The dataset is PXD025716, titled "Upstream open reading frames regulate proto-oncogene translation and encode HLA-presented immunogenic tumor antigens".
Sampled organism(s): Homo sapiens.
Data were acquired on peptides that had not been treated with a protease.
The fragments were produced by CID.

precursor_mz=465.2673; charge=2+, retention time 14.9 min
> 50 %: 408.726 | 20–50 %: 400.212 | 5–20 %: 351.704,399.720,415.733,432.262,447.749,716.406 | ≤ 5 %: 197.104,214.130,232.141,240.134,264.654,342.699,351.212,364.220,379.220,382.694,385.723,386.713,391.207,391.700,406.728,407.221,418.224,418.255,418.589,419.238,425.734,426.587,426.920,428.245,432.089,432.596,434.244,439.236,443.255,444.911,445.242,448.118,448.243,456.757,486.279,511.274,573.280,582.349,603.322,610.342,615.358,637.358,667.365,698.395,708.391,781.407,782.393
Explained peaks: 615.358 = y6; 716.406 = y7; 214.130 = b2; 264.654 = b5^2; 342.699 = b7^2; 399.720 = b8^2; 698.395 = y7-H2O; 428.245 = y8-NH3^2; 197.104 = b2-NH3; 511.274 = b5-NH3; 610.342 = b6-NH3; 667.365 = b7-NH3; 781.407 = b8-NH3; 391.207 = b8-NH3^2; 456.757 = precursor-NH3^2
Suggested sequence: GRTGRVGNL
Confidence: secure, 99%
Alternatives: nothing close
Mods: none
Calculated mass: 928.5203 Da
Intensity explained: 20%
Backbone bonds with an ion: 5 of 8
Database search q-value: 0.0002